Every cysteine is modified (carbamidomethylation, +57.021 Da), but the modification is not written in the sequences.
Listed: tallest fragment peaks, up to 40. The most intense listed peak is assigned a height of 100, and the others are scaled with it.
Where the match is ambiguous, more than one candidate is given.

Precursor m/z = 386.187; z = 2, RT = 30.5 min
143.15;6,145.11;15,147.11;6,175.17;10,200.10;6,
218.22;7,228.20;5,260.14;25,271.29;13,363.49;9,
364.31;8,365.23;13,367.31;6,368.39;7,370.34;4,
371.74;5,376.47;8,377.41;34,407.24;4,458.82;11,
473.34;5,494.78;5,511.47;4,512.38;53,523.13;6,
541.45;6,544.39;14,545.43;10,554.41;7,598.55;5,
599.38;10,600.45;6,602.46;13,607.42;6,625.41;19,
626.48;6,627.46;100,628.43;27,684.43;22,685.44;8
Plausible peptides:
#1 SGDFFAK	almost certain
Molecular formula: C36H50N8O11
Calculated monoisotopic mass: 770.3599 Da
Share of listed intensity explained: 66%
Backbone bonds with an ion: 6 of 6
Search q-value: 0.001
Protein: lipoate--protein ligase (TS59_0577, A0AAE2EHI8)
Position in protein: 289-295
Cleavage: one end was not made by the enzyme
Order not shown by the fragments: none
Annotated peaks: {"b2+": 145.11, "y1+": 147.11, "y2+": 218.22, "b3+": 260.14, "y3+": 365.23, "precursor-H2O++": 377.41, "b4+": 407.24, "y4+": 512.38, "b5+": 554.41, "b6-H2O+": 607.42, "b6+": 625.41, "b6+ isotope": 626.48, "y5+": 627.46, "y5+ isotope": 628.43, "y6+": 684.43, "y6+ isotope": 685.44}

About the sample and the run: Species in the dataset: Mycoplasmoides genitalium G37 and Mycoplasma mycoides subsp. capri str. GM12. Stationary-phase cells grown in SP4 with maltose, PBS-washed, osmotically lysed, membranes pelleted at 36,000 x g; Rapigest, reduction/alkylation, trypsin/Lys-C digest, C18 cleanup; nanoLC C18 on Orbitrap Velos Pro, top-18 CID DDA. Sample conditions: strain: JCVI-Syn3A; material: membrane-enriched cell fraction; genotype: synthetic minimal genome; medium: SP4 medium with 3 mg/mL maltose; time: stationary phase; extract: trypsin/Lys-C digest, C18 cleanup. Protease: trypsin. Acquisition instrument: LTQ Orbitrap Velos Pro. Fragments were measured at unit resolution, so match them within 0.5 m/z.